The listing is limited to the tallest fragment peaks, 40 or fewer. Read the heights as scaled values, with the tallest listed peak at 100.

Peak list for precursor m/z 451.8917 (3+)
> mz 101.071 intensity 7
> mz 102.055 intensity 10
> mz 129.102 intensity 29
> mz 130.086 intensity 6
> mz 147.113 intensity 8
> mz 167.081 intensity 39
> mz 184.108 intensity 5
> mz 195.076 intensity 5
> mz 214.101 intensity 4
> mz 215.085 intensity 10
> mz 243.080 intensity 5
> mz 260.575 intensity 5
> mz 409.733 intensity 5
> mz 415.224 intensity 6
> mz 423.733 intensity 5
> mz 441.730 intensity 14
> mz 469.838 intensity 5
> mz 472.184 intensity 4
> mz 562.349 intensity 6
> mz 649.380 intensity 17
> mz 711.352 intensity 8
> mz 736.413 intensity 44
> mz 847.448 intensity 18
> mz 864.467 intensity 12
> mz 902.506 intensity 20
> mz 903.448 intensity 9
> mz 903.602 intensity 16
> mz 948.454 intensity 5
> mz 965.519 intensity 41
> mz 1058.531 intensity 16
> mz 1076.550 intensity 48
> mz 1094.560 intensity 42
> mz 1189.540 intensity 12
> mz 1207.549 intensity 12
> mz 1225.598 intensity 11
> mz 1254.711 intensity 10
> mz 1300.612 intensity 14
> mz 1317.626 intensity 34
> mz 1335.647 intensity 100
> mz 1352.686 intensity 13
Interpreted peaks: [(147.113, "y1 +K"), (562.349, "y4 +MRK"), (649.380, "y5 +S"), (736.413, "y6 +S"), (864.467, "y7 +Q"), (965.519, "y8 +T"), (1094.560, "y9 +E"), (1225.598, "y10 +M"), (1207.549, "b10"), (129.102, "y1-H2O"), (130.086, "y1-NH3"), (847.448, "y7-NH3"), (423.733, "y7-H2O²⁺"), (1076.550, "y9-H2O"), (243.080, "b2-NH3"), (472.184, "b4-H2O"), (1189.540, "b10-H2O"), (101.071, "a1"), (102.055, "E immonium")]
What it could be:
  QMETQSSMRKK - 0.99
Modified residues: none
Share of listed intensity explained: 50%
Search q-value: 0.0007
Source protein: Importin-5 (IPO5, O00410)
Location: 98-108
Taxon: Homo sapiens
Precursor neutral mass: 1352.653 Da

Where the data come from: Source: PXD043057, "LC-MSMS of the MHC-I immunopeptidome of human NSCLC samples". Species of origin: Homo sapiens. Protease digestion: not performed. Note that the instrument was orbitrap.